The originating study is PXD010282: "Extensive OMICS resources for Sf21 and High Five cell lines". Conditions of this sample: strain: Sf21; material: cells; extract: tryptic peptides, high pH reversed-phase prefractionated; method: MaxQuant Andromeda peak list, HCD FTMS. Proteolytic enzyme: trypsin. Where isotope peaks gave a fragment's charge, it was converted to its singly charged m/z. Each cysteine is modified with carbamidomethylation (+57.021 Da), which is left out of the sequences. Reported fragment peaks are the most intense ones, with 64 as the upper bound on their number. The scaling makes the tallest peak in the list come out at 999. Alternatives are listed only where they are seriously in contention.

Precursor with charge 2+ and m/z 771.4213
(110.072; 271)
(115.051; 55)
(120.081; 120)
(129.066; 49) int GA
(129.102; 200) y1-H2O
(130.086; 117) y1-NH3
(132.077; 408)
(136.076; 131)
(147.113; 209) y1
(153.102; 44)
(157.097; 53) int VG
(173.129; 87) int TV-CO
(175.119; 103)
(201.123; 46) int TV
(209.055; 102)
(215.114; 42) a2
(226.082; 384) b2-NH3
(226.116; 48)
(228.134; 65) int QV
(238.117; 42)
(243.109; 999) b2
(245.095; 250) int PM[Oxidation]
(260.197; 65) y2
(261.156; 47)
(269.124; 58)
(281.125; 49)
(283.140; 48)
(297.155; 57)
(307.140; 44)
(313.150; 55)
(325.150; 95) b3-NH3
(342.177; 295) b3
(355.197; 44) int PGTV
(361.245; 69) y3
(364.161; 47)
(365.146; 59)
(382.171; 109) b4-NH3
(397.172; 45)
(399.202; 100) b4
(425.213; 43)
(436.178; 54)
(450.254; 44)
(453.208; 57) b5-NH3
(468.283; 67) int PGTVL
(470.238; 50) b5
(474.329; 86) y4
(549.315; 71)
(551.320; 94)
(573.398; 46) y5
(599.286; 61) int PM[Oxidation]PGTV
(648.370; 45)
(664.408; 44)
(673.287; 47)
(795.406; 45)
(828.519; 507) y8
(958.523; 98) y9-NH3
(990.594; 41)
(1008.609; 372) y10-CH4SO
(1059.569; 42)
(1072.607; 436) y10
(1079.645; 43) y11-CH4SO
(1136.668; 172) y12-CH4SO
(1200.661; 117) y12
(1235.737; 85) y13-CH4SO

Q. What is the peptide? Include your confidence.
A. NQVGAPM[Oxidation]PGTVLTIK (99%)

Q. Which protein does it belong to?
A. Pyruvate carboxylase (LOC118267677, A0A9R0DMK4, Spodoptera frugiperda), residues 1131 to 1145; it is shared, with other genes numbering 2.

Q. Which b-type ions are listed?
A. b2, b3, b4 and b5.